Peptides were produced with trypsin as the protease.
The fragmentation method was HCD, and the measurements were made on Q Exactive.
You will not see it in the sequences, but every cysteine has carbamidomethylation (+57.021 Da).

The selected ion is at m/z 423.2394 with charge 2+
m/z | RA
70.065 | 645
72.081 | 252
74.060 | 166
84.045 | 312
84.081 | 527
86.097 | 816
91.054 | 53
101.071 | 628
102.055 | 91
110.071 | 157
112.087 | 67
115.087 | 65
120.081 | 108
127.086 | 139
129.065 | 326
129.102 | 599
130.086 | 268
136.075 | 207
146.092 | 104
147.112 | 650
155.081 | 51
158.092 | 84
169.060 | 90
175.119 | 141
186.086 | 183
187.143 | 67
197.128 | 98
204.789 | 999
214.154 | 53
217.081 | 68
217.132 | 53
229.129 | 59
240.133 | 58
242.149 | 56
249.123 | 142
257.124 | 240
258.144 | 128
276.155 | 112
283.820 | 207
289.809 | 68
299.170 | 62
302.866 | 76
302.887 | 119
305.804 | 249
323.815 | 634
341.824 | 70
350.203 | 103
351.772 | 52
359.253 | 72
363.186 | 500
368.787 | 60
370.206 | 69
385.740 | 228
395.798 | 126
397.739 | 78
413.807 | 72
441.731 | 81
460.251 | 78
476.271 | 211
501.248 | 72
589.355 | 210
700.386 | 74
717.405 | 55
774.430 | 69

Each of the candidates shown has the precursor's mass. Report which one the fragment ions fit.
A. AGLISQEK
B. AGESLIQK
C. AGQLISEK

C

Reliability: firm, 99%
Fragment matches:
mz,ion
147.112,y1
276.155,y2
363.186,y3
476.271,y4
589.355,y5
717.405,y6
774.430,y7
129.065,b2
257.124,b3
370.206,b4
129.102,y1-H2O
130.086,y1-NH3
258.144,y2-H2O
700.386,y6-NH3
350.203,y6-H2O^2
101.071,a2
229.129,a3
299.170,int. GQL
84.045,imm E-H2O
84.081,imm K-NH3
86.097,imm L/I
102.055,imm E